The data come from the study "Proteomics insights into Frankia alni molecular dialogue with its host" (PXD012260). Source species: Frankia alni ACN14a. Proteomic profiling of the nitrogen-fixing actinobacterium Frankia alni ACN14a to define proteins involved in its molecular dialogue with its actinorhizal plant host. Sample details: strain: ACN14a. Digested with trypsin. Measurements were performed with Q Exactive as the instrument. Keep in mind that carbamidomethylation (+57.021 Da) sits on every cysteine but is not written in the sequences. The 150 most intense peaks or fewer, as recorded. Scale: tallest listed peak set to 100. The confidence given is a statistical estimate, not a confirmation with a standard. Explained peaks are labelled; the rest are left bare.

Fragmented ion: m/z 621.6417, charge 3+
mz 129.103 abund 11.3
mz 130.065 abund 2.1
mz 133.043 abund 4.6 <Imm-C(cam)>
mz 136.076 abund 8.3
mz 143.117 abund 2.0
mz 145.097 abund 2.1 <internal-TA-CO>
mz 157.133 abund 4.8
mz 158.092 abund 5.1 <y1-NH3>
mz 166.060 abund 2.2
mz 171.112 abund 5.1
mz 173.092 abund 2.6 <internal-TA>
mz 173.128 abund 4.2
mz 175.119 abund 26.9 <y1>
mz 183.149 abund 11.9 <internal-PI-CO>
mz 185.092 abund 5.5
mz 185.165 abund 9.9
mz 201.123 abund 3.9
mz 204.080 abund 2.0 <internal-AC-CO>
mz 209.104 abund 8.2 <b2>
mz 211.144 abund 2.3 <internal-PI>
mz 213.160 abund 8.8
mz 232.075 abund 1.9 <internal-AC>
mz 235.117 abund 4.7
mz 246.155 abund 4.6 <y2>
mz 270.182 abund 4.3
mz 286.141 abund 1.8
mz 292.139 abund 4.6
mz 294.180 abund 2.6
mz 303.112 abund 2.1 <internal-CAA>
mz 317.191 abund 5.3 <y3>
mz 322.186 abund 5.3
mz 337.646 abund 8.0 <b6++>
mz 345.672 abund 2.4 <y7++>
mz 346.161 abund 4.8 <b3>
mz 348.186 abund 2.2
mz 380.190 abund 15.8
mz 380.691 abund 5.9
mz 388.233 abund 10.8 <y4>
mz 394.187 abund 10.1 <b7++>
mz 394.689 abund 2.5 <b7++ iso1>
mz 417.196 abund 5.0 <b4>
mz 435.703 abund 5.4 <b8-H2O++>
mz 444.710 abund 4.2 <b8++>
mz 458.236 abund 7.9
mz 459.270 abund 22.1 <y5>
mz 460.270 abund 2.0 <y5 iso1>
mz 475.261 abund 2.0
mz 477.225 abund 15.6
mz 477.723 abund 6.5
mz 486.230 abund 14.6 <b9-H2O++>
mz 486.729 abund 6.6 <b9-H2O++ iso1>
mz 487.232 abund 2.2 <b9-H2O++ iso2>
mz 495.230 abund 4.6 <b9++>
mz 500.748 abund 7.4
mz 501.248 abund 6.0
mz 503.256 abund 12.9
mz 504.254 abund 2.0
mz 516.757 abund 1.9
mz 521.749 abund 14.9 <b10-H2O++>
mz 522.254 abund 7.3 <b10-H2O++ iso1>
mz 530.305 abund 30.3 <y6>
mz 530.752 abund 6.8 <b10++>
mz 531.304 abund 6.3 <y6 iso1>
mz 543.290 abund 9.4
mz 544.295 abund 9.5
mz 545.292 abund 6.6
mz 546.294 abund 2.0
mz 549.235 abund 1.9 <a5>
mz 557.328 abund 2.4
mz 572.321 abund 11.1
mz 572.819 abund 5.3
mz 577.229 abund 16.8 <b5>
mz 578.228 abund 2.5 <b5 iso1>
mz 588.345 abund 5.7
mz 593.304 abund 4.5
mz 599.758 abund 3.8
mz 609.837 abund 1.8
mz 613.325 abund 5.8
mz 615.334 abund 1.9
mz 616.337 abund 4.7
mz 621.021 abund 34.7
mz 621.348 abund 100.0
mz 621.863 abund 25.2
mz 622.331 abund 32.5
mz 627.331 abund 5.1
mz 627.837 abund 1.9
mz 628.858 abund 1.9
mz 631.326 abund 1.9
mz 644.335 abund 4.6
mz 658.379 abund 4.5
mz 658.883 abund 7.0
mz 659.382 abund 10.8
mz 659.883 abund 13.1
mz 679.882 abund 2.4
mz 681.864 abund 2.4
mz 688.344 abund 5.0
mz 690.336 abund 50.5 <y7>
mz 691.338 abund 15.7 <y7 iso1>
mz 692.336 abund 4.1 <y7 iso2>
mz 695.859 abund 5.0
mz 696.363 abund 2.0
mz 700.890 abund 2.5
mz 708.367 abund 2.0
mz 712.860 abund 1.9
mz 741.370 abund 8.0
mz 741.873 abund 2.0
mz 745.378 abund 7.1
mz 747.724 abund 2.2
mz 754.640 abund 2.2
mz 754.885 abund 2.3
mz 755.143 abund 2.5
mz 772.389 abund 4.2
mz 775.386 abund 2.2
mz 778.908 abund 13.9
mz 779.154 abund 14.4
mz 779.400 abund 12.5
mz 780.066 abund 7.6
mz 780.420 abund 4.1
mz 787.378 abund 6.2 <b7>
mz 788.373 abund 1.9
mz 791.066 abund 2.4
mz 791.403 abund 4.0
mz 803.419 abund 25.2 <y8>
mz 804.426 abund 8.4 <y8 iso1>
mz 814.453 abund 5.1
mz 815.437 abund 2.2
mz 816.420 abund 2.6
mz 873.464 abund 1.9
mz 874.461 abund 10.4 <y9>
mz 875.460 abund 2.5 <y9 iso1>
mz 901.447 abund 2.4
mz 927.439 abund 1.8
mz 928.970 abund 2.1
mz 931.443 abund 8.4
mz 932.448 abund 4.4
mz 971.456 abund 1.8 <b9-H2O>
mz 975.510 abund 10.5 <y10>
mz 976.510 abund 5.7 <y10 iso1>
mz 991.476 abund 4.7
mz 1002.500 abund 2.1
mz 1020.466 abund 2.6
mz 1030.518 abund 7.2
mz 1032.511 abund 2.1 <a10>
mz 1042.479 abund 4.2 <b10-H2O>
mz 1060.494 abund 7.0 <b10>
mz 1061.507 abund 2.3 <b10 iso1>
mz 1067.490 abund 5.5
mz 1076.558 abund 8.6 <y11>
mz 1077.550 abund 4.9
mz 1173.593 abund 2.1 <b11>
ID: AHHACPITTALCAAAAAR
Posterior probability: 0.99
Mods: only the fixed ones
Formula: C77H127N27O23S2
Monoisotopic mass: 1861.9040 Da
Precursor error: -0.4 ppm
Share of listed intensity explained: 40%
Protein: Methylitaconate delta2-delta3-isomerase (FRAAL5281, Q0RF37)
Location: 350-367
Organism: Frankia alni
Neutral mass: 1861.903 Da
Order not shown by the fragments: A1-H2